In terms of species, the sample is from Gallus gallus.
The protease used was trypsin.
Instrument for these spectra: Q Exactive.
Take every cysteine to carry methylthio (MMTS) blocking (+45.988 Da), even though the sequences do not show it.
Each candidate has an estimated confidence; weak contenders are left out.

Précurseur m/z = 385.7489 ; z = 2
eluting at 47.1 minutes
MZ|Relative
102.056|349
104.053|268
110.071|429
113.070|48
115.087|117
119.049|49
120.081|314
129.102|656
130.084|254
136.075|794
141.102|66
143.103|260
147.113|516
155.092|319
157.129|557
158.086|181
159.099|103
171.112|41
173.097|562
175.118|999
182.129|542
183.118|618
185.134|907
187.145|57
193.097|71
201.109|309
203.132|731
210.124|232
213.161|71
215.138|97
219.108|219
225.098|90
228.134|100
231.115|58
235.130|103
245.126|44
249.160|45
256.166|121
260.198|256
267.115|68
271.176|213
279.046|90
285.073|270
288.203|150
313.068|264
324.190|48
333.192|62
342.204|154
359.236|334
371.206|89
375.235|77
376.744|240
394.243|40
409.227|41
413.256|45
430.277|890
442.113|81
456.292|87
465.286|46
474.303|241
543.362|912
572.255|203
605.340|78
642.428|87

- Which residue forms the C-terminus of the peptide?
  Arginine, symbol R.

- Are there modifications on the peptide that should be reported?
  Negative.

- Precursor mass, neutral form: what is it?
  That works out to 769.483 Da: (m/z − 1.00728) × 2.

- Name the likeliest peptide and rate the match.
  QVIAALR
ID confidence: very likely, 95%

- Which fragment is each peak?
  175.12,y1+
210.12,b2-H2O+
228.13,b2+
256.17,internal IAA
271.18,y2-NH3+
288.20,y2+
324.19,b3-NH3+
359.24,y3+
376.74,precursor-H2O++
394.24,b4-H2O+
413.26,y4-NH3+
430.28,y4+
465.29,b5-H2O+
543.36,y5+
642.43,y6+